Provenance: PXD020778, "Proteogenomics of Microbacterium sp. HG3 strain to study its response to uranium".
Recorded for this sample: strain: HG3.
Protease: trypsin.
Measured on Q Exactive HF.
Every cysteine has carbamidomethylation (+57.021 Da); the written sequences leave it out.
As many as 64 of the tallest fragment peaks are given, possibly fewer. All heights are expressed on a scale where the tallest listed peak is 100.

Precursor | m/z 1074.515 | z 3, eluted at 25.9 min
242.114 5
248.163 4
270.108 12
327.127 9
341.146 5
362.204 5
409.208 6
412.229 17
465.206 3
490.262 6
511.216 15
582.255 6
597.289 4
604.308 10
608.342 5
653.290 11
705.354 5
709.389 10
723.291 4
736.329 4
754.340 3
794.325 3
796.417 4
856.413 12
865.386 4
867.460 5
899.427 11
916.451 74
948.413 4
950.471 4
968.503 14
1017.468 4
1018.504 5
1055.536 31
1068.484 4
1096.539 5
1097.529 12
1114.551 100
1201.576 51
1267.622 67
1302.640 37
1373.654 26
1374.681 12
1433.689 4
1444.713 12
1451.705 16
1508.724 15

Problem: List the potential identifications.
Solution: KAPDPVTSATSPDPSGPGDAATSPTPNTNQNTK
Est. probability: 0.99
Next best: none in contention

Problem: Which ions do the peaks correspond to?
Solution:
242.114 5 internal PSG
248.163 4 y2
270.108 12 internal PGD
327.127 9 ?
341.146 5 internal PGDA
362.204 5 y3
409.208 6 internal PDPV
412.229 17 ?
465.206 3 ?
490.262 6 y4
511.216 15 internal PSGPGD
582.255 6 ?
597.289 4 internal PDPVTS
604.308 10 y5
608.342 5 b6
653.290 11 ?
705.354 5 y6
709.389 10 b7
723.291 4 ?
736.329 4 ?
754.340 3 ?
794.325 3 ?
796.417 4 b8
856.413 12 ?
865.386 4 ?
867.460 5 b9
899.427 11 y8-NH3
916.451 74 y8
948.413 4 ?
950.471 4 ?
968.503 14 b10
1017.468 4 ?
1018.504 5 ?
1055.536 31 b11
1068.484 4 ?
1096.539 5 y10-H2O
1097.529 12 y10-NH3
1114.551 100 y10
1201.576 51 y11
1267.622 67 b13
1302.640 37 y12
1373.654 26 y13
1374.681 12 ?
1433.689 4 b15-H2O
1444.713 12 y14
1451.705 16 b15
1508.724 15 b16

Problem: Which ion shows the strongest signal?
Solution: mz=1114.551; ion=y10; description=the last 10 residues (PTPNTNQNTK), charge 1+